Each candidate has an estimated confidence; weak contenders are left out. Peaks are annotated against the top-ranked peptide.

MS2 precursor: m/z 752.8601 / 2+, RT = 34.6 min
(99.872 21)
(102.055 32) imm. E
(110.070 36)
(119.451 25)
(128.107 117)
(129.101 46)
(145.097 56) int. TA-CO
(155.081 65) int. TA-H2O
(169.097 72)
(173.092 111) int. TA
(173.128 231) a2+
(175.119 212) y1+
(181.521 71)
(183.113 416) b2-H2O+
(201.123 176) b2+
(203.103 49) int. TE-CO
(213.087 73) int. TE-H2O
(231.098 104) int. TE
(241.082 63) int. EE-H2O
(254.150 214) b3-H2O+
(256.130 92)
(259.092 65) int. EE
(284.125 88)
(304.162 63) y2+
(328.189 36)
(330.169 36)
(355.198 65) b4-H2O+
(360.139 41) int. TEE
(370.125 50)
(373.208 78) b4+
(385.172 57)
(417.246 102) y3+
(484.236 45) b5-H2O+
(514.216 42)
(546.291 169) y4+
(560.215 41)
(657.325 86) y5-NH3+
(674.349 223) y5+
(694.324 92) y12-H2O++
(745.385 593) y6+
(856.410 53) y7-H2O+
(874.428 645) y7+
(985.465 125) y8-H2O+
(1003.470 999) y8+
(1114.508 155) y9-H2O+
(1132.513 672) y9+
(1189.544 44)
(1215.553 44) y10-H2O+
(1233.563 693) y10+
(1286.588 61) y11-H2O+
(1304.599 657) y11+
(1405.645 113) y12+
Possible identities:
* VTATEEEAQEIER	very strong, 99%
Theoretical neutral mass: 1503.7053 Da | Error: +0.2 ppm | Share of listed intensity explained: 90% | Bonds covered: 12 of 12 | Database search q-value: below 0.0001 | Measured neutral mass: 1503.706 Da

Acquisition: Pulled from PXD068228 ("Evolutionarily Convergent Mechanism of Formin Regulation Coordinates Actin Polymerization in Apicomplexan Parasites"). Species of origin: Toxoplasma gondii ME49. Conditions of this sample: strain: ME49; extract: in-gel tryptic digest. Proteins were cut into peptides with trypsin. The instrument was Orbitrap Eclipse.